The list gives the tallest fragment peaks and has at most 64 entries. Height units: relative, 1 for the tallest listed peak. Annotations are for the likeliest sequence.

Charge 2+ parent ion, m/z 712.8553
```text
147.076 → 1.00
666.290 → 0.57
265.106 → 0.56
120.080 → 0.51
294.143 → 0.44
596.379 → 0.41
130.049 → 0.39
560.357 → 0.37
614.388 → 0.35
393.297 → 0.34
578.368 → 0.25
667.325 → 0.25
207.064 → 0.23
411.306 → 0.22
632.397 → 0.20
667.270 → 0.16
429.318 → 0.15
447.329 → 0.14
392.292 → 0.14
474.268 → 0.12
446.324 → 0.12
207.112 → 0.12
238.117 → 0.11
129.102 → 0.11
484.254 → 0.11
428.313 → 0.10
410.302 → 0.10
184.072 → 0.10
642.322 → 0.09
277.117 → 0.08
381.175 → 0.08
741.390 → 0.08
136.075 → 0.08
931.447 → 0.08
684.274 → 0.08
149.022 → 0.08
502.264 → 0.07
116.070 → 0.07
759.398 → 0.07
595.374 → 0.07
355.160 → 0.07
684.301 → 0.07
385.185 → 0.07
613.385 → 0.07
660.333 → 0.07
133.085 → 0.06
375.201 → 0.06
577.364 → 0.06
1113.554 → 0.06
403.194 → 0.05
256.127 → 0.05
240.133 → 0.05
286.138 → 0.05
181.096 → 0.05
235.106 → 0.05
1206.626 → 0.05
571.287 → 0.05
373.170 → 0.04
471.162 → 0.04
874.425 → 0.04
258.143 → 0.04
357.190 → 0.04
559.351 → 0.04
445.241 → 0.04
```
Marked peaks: y1+ +Q at 147.076, y2+ +F at 294.143, y3+ +S at 381.175, b3+ +GPT at 256.127, b4+ +F at 403.194, b5+ +V at 502.264, b7+ +SA at 660.333, b8+ +V at 759.398, b9+ +D at 874.425, b10+ +G at 931.447, y1-NH3+ at 130.049, y2-NH3+ at 277.117, b3-H2O+ at 238.117, b4-H2O+ at 385.185, b5-H2O+ at 484.254, b6-H2O+ at 571.287, b7-H2O+ at 642.322, b8-H2O+ at 741.390, b12-H2O+ at 1113.554, a4+ at 375.201, a5+ at 474.268, int. VSA-H2O at 240.133, int. VSA at 258.143, int. AVD at 286.138, int. SAVD at 373.170, int. PTFV at 445.241, immonium F at 120.080
Top hit: GPTFVSAVDGLSFQ
Assignment confidence: 99%
Alternatives: none
Calculated mass: 1423.6983 Da
Precursor error: -1.6 ppm
Explained intensity: 40%
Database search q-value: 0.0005
Neutral mass: 1423.696 Da

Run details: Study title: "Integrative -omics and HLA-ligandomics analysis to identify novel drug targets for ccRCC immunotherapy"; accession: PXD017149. The material is from Homo sapiens. Sample conditions: material: tumor tissue; clinical group: clear cell renal cell carcinoma; extract: HLA class II peptides (Tü39 and L243 immunoprecipitation). No digest: the peptides were measured without adding a protease. How were the spectra acquired? On LTQ Orbitrap, using HCD.